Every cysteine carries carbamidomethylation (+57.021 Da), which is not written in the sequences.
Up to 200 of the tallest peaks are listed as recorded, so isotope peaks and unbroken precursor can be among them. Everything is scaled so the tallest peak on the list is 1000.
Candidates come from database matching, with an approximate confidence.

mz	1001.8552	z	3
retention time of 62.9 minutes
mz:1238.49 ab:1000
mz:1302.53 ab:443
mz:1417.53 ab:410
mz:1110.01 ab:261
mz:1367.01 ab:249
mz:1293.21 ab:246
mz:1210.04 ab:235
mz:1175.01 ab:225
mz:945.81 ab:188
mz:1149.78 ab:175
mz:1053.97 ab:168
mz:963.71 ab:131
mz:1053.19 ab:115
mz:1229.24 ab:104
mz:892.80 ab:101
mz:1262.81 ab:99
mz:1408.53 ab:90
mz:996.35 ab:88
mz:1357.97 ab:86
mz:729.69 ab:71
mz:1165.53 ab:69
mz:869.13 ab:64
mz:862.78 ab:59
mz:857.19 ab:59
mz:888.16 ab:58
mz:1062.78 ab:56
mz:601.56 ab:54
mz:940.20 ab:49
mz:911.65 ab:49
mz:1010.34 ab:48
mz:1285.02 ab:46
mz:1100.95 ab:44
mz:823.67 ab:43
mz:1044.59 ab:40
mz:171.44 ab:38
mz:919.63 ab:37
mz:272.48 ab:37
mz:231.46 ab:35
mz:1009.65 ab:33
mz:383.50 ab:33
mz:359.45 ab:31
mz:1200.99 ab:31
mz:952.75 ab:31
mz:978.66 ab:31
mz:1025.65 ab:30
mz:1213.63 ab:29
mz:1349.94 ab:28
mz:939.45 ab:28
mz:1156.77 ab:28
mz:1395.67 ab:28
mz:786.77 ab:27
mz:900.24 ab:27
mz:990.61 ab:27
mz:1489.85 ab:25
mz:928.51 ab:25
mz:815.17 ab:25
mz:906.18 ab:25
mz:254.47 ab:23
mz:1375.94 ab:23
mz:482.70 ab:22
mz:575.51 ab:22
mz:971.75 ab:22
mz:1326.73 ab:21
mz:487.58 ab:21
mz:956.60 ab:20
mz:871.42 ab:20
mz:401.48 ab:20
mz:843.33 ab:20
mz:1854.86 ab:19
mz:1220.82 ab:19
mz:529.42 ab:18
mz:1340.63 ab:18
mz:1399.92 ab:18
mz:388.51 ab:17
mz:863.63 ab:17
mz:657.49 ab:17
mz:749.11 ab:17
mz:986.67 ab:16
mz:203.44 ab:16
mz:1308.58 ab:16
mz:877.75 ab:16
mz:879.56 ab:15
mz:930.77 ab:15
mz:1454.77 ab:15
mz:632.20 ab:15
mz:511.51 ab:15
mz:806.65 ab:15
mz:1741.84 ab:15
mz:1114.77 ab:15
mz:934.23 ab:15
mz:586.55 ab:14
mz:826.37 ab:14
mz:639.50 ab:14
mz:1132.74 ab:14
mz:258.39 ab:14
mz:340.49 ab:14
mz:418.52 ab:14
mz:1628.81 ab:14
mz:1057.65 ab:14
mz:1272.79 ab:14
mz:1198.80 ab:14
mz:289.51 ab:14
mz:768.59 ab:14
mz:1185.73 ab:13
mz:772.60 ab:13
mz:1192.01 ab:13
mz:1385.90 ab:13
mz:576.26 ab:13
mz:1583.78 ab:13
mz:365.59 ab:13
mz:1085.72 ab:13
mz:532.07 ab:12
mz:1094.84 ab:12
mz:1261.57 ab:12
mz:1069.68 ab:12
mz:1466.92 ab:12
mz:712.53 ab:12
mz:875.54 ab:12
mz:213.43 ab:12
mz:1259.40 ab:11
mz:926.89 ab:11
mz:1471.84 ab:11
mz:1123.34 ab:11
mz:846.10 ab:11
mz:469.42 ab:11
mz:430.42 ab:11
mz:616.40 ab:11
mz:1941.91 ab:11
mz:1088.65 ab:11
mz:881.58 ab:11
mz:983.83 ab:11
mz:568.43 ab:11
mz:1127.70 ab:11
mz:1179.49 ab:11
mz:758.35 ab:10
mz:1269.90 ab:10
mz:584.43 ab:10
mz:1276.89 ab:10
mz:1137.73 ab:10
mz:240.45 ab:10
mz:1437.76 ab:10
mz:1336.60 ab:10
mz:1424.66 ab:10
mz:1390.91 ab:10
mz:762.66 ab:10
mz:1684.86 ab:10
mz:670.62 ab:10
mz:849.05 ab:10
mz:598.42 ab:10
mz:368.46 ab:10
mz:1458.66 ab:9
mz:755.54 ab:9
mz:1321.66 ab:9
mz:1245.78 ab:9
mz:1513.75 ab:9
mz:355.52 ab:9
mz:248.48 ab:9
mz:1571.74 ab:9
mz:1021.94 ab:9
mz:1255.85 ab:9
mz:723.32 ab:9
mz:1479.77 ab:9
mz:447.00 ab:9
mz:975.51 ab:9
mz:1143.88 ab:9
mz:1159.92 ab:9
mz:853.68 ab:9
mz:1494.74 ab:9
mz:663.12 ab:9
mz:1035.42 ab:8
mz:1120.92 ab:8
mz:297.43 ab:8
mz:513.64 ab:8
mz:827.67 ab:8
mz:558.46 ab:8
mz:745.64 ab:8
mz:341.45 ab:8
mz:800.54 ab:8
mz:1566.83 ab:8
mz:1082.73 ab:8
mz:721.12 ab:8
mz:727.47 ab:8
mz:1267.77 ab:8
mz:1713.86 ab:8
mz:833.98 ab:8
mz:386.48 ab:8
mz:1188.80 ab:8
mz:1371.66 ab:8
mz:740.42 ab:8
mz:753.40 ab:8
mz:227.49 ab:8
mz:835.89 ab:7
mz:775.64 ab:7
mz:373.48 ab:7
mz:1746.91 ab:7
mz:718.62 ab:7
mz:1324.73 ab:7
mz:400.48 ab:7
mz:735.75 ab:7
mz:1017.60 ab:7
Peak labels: 487.58 (y5) | 601.56 (y6 +N) | 729.69 (y7 +K) | 892.80 (y8 +Y) | 963.71 (y9 +A) | 482.70 (y9++) | 1062.78 (y10 +V) | 1149.78 (y11 +S) | 575.51 (y11++) | 1262.81 (y12 +L) | 1375.94 (y13 +L) | 1489.85 (y14 +N) | 823.67 (y15++ +R) | 888.16 (y16++ +E) | 952.75 (y17++ +E) | 1009.65 (y18++ +N) | 1053.19 (y19++ +S) | 1110.01 (y20++ +L) | 1210.04 (y22++ +AE) | 1238.49 (y23++ +G) | 1302.53 (y24++ +Q) | 1367.01 (y25++ +E) | 1417.53 (y26++ +T) | 171.44 (b2 +AV) | 272.48 (b3 +T) | 971.75 (b18++) | 1229.24 (y23-H2O++) | 1293.21 (y24-H2O++) | 1408.53 (y26-H2O++) | 1357.97 (y13-H2O or y25-H2O++)
Peptide: AVTEQGAELSNEERNLLSVAYKNVVGGR [99%]
PTMs: none
Molecular formula: C127H211N39O45
Precursor mass error: +0.5 ppm
Intensity explained: 56%
Bond coverage: 21 of 27
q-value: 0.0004
From protein: 14-3-3 protein theta (YWHAQ, A0ABM5GIT4)
Taxon: Pogona vitticeps
Neutral mass: 3002.544 Da

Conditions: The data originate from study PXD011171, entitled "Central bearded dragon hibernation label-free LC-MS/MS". The sample was prepared from Pogona vitticeps. The study profiles transcriptome and proteome changes across the hibernation season in a reptile, the central bearded dragon. Brain, heart and skeletal muscle were taken from three male animals per time point; proteomics compared late hibernation with 2 months post-arousal using label-free quantification. Proteolysis was carried out with trypsin. These spectra were measured on Orbitrap Fusion Lumos. Fragment masses are of low resolution, good to about 0.5 m/z.